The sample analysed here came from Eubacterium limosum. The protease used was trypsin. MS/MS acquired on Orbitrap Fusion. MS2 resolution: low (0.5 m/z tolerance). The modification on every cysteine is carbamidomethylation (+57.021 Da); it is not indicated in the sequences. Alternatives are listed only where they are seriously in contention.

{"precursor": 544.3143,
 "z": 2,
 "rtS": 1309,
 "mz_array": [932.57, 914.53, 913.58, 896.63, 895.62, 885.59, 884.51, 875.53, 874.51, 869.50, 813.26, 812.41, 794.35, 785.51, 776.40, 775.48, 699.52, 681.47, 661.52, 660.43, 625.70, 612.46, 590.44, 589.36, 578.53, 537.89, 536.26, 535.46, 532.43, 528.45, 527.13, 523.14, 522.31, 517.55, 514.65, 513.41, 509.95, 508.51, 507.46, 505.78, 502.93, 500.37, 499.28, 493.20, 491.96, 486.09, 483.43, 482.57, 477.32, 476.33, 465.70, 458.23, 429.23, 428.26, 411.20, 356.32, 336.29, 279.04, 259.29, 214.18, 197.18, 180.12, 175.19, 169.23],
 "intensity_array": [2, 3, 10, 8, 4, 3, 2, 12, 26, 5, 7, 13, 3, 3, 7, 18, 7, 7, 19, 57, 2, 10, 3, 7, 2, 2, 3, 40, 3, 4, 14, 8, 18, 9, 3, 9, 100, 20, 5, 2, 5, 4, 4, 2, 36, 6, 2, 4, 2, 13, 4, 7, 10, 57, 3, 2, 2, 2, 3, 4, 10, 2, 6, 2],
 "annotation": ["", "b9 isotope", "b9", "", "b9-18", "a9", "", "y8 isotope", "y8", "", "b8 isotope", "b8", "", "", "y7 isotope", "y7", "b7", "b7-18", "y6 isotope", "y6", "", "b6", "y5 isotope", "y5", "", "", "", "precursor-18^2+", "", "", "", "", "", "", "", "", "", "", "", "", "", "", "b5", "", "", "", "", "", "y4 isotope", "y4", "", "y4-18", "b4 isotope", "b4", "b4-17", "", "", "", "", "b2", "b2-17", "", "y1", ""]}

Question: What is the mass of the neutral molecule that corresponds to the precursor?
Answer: Computed: 1086.614 Da. Method: (m/z − 1.00728) × 2.

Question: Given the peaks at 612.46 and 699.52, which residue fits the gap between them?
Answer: Subtraction gives 87.06, which matches the residue mass of serine (S) (87.03).

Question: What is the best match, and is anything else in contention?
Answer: GRVDALSLTR
Probability: 0.99

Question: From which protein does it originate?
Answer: Ferredoxin (B2M23_08375, A0AAC9QTU0), residues 55 to 64; the same sequence is also encoded elsewhere (other genes: 2).

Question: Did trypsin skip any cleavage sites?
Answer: Yes; the enzyme missed 1, after R2.